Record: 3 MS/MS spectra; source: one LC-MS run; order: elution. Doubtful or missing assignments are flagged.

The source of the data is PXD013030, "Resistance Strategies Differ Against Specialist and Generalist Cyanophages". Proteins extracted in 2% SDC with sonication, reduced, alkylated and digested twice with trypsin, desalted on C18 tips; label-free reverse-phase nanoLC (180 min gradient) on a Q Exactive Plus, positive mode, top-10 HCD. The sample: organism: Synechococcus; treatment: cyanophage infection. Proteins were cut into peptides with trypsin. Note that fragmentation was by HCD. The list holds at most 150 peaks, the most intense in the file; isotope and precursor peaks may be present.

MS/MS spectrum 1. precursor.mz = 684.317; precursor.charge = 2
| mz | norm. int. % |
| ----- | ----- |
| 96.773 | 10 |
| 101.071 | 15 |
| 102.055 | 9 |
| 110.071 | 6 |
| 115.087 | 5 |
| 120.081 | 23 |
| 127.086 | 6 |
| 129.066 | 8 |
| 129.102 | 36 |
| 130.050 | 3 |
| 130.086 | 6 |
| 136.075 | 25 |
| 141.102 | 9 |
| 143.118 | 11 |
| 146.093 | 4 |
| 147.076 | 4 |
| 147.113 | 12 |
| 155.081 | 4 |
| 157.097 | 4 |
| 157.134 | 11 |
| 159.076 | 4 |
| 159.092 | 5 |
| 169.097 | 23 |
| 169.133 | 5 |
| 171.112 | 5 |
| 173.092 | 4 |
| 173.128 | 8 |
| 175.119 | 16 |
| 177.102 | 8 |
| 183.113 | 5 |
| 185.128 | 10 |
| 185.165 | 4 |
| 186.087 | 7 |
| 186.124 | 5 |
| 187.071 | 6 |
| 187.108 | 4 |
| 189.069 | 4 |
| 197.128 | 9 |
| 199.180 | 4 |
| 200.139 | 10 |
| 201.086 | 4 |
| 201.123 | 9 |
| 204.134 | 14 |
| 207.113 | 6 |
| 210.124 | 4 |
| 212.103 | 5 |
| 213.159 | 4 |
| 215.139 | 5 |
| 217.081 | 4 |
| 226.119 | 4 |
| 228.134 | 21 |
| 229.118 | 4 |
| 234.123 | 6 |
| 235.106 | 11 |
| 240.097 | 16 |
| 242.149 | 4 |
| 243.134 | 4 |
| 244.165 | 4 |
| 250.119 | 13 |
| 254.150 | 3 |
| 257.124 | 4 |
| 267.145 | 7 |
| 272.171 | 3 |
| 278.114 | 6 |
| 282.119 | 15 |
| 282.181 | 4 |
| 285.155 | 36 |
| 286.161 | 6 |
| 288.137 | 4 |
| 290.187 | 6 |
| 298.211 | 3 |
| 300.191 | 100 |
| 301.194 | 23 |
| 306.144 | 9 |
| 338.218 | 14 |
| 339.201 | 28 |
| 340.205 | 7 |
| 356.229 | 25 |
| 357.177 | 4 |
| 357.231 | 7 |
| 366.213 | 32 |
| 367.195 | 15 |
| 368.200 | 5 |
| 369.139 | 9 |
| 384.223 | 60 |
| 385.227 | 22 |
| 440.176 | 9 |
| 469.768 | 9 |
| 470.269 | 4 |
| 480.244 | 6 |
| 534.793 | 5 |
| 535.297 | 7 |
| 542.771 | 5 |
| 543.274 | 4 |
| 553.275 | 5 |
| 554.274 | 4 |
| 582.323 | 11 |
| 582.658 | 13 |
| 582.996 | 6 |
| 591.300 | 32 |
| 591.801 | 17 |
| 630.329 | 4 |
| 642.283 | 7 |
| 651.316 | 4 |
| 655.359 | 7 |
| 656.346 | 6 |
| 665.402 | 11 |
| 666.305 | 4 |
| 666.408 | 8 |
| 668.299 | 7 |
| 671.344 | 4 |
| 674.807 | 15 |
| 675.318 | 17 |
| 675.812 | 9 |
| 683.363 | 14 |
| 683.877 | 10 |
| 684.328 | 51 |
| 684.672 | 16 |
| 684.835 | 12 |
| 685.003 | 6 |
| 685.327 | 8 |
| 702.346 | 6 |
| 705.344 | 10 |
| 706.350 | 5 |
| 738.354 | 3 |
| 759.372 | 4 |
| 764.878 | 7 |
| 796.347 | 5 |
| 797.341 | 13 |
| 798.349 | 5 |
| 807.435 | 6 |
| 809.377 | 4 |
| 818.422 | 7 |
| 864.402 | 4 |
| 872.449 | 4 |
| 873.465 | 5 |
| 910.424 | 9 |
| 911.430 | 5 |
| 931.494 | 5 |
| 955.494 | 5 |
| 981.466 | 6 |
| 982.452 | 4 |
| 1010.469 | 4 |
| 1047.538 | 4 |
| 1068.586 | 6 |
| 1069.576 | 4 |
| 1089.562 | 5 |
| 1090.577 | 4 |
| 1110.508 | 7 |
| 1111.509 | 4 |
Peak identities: 129.102 y1-H2O, 136.075 Imm-Y, 240.097 b2-NH3, 101.071 a1, 674.807 precursor-H2O(2+), 367.195 y3, 204.134 y2, 797.341 y6, 147.113 y1, 440.176 b4-NH3, 369.139 b3-NH3, 910.424 y7, 102.055 Imm-E, 668.299 y5, 1110.508 y9, 130.086 y1-NH3, 981.466 y8, 798.349 y6 13C, 159.092 Imm-W, 796.347 b7-H2O, 553.275 y4, 911.430 y7 13C, 186.124 y2-H2O, 368.200 y3 13C, 257.124 b2, 187.108 y2-NH3, 1111.509 y9 13C, 554.274 y4 13C
Ranking:
* QQEALEDWYGK picked at isotope +1 (0.99)

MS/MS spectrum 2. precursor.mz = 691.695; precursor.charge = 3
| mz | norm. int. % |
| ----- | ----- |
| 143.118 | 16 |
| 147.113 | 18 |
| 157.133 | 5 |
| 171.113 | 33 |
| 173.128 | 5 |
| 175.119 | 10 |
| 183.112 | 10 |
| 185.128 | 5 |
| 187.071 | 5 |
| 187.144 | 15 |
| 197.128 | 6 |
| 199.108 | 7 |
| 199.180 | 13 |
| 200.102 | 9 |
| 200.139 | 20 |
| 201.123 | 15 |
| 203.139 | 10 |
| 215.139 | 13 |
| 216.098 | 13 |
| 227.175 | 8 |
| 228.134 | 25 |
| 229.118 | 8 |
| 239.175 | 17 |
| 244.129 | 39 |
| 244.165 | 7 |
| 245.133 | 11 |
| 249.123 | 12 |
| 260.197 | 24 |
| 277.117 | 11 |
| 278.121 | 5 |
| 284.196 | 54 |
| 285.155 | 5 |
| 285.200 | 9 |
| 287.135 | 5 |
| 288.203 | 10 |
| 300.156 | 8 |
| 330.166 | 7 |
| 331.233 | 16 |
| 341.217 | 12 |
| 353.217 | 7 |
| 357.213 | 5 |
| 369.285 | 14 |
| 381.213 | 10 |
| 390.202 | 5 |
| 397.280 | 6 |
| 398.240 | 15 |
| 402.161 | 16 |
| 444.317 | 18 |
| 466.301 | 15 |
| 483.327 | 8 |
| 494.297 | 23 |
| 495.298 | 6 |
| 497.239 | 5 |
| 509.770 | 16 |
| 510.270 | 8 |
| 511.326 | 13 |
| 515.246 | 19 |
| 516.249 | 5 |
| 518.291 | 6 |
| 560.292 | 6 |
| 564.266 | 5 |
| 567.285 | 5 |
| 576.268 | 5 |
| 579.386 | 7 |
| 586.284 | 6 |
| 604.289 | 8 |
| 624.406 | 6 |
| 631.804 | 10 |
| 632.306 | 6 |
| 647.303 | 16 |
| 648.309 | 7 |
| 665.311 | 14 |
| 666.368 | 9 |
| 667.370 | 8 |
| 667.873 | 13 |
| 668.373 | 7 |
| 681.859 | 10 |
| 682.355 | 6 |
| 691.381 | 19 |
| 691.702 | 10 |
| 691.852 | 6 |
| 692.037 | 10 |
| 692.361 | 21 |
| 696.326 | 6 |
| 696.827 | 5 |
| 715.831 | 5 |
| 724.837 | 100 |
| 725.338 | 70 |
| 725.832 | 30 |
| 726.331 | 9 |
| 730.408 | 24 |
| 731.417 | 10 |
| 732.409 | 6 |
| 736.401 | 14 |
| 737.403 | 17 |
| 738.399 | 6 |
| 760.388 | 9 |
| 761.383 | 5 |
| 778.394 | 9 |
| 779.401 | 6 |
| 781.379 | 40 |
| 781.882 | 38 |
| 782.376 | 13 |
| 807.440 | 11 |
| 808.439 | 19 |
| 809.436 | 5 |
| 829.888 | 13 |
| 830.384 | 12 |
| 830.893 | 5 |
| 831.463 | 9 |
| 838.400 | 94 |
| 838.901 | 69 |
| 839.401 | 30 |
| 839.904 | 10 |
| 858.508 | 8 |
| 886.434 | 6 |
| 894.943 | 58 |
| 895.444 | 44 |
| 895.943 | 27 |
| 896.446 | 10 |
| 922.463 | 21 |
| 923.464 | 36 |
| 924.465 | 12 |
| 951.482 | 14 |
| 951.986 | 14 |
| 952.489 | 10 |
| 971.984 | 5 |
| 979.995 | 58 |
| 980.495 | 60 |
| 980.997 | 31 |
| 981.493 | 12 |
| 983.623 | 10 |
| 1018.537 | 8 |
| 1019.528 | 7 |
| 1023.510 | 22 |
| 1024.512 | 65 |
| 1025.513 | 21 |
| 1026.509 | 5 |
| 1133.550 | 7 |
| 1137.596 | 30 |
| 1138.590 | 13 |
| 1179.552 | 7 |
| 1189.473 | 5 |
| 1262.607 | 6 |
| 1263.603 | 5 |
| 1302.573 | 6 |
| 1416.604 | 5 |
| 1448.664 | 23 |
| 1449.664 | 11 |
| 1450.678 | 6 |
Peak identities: 724.837 y13(2+), 838.400 y15(2+), 725.338 y13(2+) 13C, 838.901 y15(2+) 13C, 980.495 y18(2+) 13C, 894.943 y16(2+), 979.995 y18(2+), 284.196 b3, 895.444 y16(2+) 13C, 781.379 y14(2+), 781.882 y14(2+) 13C, 171.113 b2, 980.997 y18(2+) 13C2, 839.401 y15(2+) 13C2, 895.943 y16(2+) 13C2, 228.134 internal LN, 260.197 y2, 730.408 y7, 1448.664 y13, 494.297 b5-NH3, 200.139 internal LN-CO, 444.317 y4, 147.113 y1, 509.770 y9(2+), 143.118 a2, 331.233 y3, 201.123 internal DL-CO, 398.240 internal GLLN, 951.482 y17(2+), 369.285 a4, 951.986 y17(2+) 13C, 829.888 y15-NH3(2+), 199.180 internal LL-CO, 511.326 b5, 782.376 y14(2+) 13C2, 981.493 y18(2+) 13C3, 341.217 internal LLN, 830.384 y15-NH3(2+) 13C, 1449.664 y13 13C, 631.804 y11(2+), 896.446 y16(2+) 13C3, 952.489 y17(2+) 13C2, 731.417 y7 13C, 839.904 y15(2+) 13C3, 285.200 b3 13C, 510.270 y9(2+) 13C, 1018.537 y9, 300.156 internal IGE, 858.508 y8, 483.327 a5, 227.175 internal LL, 229.118 internal DL, 1133.550 y10, 1450.678 y13 13C2, 1262.607 y11, 632.306 y11(2+) 13C, 696.326 y12(2+), 886.434 y16-NH3(2+), 624.406 b6, 495.298 b5-NH3 13C, 397.280 b4, 285.155 internal NIG, 185.128 internal LA, 696.827 y12(2+) 13C, 187.071 internal GE, 1263.603 y11 13C, 157.133 internal LA-CO, 567.285 y10(2+), 830.893 y15-NH3(2+) 13C2, 715.831 y13-H2O(2+)
Ranking:
* IGLLNIGEEDC(cam)KGNDLALK picked at isotope +1 (0.99)

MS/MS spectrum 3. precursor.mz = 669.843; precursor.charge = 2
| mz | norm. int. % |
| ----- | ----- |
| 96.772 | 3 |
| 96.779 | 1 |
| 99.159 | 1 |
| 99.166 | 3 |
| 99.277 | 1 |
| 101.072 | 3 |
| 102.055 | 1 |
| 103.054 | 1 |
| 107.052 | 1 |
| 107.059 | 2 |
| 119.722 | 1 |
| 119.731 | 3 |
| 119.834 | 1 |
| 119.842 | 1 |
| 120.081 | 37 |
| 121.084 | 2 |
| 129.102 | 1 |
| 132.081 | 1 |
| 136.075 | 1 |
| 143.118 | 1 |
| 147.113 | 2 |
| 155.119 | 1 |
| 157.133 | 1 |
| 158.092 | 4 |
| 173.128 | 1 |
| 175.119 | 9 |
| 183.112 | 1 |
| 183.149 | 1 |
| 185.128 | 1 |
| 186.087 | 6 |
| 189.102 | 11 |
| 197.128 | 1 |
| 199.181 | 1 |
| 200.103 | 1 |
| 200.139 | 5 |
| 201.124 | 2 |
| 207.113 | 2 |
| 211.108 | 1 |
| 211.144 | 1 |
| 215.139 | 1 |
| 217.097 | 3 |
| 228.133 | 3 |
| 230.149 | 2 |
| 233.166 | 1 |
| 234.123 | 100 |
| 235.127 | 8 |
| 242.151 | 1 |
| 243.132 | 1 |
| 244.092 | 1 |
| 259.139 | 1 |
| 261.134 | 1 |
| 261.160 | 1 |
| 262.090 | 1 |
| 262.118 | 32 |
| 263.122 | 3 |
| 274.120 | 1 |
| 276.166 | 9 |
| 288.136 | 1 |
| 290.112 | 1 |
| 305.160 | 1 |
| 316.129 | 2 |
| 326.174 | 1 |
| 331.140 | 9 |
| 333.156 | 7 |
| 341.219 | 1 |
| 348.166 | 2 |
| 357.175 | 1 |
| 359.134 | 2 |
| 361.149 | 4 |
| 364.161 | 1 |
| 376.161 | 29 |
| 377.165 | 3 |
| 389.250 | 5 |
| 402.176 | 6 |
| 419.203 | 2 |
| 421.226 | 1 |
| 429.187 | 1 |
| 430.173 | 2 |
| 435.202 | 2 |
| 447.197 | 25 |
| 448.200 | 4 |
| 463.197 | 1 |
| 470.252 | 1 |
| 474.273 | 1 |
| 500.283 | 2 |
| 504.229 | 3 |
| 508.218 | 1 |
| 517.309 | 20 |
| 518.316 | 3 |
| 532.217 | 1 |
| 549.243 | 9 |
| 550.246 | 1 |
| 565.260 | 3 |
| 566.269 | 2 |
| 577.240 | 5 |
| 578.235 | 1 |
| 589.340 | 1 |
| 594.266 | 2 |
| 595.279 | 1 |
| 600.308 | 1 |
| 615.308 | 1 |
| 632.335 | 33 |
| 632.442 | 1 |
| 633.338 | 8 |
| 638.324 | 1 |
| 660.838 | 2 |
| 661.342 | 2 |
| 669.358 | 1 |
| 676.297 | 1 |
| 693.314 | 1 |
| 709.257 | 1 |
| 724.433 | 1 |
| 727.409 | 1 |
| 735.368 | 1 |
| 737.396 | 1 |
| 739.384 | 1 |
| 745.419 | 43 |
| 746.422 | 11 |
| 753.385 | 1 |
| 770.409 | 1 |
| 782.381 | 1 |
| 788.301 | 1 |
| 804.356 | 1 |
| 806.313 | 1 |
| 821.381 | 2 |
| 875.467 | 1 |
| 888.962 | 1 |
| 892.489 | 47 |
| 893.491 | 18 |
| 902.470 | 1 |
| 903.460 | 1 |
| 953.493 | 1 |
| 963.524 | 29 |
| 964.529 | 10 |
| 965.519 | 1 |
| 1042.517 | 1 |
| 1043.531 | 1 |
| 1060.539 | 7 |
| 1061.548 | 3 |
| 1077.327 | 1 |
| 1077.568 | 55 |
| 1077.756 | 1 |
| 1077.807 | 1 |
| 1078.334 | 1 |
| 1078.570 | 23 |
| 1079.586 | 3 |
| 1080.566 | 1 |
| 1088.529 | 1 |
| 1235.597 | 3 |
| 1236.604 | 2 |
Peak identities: 234.123 a2, 1077.568 y9, 892.489 y7, 745.419 y6, 120.081 Imm-F, 632.335 y5, 262.118 b2, 963.524 y8, 376.161 b3, 447.197 b4, 517.309 y4, 893.491 y7 13C, 746.422 y6 13C, 964.529 y8 13C, 175.119 y1, 276.166 y2, 235.127 a2 13C, 633.338 y5 13C, 333.156 internal FNA, 1060.539 y9-NH3, 186.087 internal NA, 577.240 b5-NH3, 389.250 y3, 448.200 b4 13C, 158.092 y1-NH3, 263.122 b2 13C, 377.165 b3 13C, 518.316 y4 13C, 101.072 Imm-Q, 1061.548 y9-NH3 13C, 594.266 b5, 430.173 b4-NH3, 660.838 precursor-H2O(2+), 348.166 a3, 121.084 Imm-F 13C, 419.203 a4, 500.283 y4-NH3, 359.134 b3-NH3, 566.269 a5, 661.342 precursor-H2O(2+) 13C, 357.175 internal IDQ, 215.139 internal IT, 429.187 b4-H2O, 259.139 y2-NH3, 727.409 y6-H2O, 615.308 y5-NH3, 244.092 internal DQ, 197.128 internal IT-H2O, 242.151 internal QI, 261.160 internal FI, 233.166 internal FI-CO, 875.467 y7-NH3
Ranking:
* (cam)-GFNAFIDQITR (0.40)